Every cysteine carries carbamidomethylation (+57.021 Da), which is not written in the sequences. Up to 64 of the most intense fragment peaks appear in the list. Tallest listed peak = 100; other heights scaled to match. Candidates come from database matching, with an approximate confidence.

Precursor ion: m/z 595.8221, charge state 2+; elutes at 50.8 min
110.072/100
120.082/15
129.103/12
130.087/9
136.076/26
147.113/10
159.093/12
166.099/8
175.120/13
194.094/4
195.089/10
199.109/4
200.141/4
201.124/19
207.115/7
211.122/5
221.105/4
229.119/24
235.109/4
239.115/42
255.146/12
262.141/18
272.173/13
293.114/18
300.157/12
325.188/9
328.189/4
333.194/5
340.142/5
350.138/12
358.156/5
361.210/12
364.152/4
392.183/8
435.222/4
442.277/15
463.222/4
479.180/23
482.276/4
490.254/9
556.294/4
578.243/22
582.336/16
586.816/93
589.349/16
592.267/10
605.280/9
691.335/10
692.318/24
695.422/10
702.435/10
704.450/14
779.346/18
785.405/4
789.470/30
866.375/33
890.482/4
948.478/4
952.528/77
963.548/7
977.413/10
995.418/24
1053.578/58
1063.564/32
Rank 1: HTYSLFGLPR, very strong, 99%
Monoisotopic mass: 1189.6244 Da
Share of listed intensity explained: 51%
Bonds covered: 8 of 9
Precursor neutral mass: 1189.630 Da
Fragment ions: 110.072 imm H | 120.082 imm F | 136.076 imm Y | 175.120 y1 | 201.124 int. SL | 211.122 a2 | 221.105 b2-H2O | 239.115 b2 | 255.146 y2-NH3 | 272.173 y2 | 442.277 y4 | 586.816 precursor-H2O++ | 589.349 y5 | 702.435 y6 | 789.470 y7 | 952.528 y8 | 1053.578 y9

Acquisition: The sample was taken from Homo sapiens. Precursors were fragmented using HCD.